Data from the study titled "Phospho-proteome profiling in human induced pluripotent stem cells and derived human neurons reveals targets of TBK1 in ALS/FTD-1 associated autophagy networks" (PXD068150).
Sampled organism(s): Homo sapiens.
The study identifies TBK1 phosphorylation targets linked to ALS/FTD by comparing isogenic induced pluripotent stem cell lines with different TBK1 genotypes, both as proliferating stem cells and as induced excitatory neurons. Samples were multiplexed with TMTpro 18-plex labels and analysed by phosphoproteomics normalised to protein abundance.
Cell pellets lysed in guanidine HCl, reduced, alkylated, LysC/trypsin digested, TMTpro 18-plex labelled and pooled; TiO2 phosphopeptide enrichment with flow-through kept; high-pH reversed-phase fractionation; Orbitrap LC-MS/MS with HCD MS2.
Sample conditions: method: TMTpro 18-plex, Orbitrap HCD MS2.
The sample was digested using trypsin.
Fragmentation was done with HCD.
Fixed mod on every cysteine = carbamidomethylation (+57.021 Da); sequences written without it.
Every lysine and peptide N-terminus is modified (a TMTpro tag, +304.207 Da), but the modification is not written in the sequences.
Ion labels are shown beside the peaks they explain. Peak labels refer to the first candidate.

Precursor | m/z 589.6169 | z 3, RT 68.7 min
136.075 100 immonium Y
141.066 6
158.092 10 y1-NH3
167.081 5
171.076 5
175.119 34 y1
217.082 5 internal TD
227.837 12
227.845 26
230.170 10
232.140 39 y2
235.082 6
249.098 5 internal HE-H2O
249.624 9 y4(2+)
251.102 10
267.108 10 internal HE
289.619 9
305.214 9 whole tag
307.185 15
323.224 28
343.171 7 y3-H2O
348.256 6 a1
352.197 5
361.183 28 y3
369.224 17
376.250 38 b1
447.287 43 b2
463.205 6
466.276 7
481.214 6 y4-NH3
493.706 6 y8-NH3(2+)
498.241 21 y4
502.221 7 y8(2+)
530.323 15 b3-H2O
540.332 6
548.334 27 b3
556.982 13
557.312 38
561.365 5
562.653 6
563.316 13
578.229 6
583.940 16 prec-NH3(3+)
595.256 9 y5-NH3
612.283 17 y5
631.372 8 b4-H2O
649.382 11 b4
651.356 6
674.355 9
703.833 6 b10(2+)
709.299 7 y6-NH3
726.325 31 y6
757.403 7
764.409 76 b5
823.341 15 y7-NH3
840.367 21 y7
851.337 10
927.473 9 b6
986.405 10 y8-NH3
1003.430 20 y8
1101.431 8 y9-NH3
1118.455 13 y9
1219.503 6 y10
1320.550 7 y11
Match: AATTDYNNNHEGR [0.99]
PTMs: only the fixed ones; Calculated mass: 1765.8304 Da; Explained intensity: 71%; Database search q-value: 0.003; Protein match: Large proline-rich protein BAG6 (BAG6, P46379); Organism: Homo sapiens